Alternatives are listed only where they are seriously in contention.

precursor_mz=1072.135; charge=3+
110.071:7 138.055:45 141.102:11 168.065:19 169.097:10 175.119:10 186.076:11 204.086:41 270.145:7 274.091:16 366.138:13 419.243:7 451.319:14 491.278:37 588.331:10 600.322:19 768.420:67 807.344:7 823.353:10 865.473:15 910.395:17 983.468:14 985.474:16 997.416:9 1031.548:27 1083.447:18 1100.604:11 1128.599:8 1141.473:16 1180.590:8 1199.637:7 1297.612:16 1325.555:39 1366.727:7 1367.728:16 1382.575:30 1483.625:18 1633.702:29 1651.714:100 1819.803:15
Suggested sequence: [TMTpro]-GEPPT[Phospho]PPS[Phospho]PAPAPATGPSGSSSGSSEGSSGR
How sure: 0.90
Alternatives: none
Mods: a TMTpro tag on the N-terminus, phosphorylation on T5 and phosphorylation on S8; Calculated monoisotopic mass: 3213.3825 Da; Intensity explained: 56%; Bonds covered: 11 of 30; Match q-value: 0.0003; From protein: Protein capicua homolog (Cic, A0A8I6APH0); Residues: 2188-2218; Organism: Rattus norvegicus; Order taken from the database: G1-E2, P4-A10, P11-A12, P13-A14, P17-S18, G19-S20, G23-G30
Labelled peaks: 141.102 is internal PA-CO | 169.097 is internal PA | 175.119 is y1+ | 270.145 is internal PAT | 491.278 is b2+ | 588.331 is b3+ | 768.420 is b5-H3PO4+ | 823.353 is y9+ | 865.473 is b6-H3PO4+ | 997.416 is y11+ | 1141.473 is y13+ | 1297.612 is b10-H3PO4+ | 1325.555 is y15+ | 1382.575 is y16+ | 1483.625 is y17+ | 1633.702 is y19-H2O+ | 1651.714 is y19+ | 1819.803 is y21+

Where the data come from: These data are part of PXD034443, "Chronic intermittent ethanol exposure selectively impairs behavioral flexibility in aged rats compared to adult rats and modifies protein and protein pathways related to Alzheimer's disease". The origin of the sample is Rattus norvegicus. Conditions of this sample: material: hippocampus; time: young adult (8 weeks old at start); extract: phosphopeptide enrichment; tmt mix: ethanol gavage and water gavage rats; fraction: 3. Peptides were generated by digestion with trypsin. Spectrometer: Q Exactive HF.